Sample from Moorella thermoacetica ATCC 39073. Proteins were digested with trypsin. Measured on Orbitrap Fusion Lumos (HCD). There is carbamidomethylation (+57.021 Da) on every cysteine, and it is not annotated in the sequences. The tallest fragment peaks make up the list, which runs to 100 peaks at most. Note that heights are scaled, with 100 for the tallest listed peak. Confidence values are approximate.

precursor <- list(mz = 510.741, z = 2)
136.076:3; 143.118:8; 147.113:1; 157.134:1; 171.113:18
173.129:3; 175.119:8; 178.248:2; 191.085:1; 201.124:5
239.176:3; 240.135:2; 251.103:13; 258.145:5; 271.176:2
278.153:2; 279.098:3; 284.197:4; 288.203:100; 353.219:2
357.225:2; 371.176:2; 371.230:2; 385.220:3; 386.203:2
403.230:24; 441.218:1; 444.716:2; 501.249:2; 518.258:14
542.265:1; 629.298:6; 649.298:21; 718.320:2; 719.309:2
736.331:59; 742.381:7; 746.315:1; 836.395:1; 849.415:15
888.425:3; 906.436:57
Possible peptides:
* DYLSTYMK | probable
Modifications: none
Formula: C46H69N9O15S
Calculated monoisotopic mass: 1019.4634 Da
Intensity explained: 10%
Cleavages seen: 6 of 7
Observed mass: 1019.467 Da
Order taken from the database: D1-Y2
Fragment assignments: [(136.076, "Y immonium"), (147.113, "y1"), (251.103, "a2"), (278.153, "y2"), (279.098, "b2"), (441.218, "y3"), (444.716, "y7-NH3^2"), (542.265, "y4"), (629.298, "y5"), (742.381, "y6"), (888.425, "y7-NH3")]
Likely co-fragmented peptide: IGLSMDDLR, 2+, precursor 510.26. Ions: b2 171.113, y1 175.119, b3 284.197, y2 288.203, b4 371.230, y3 403.230, y4 518.258, y5 649.298, y6 736.331, y7 849.415, y8 906.436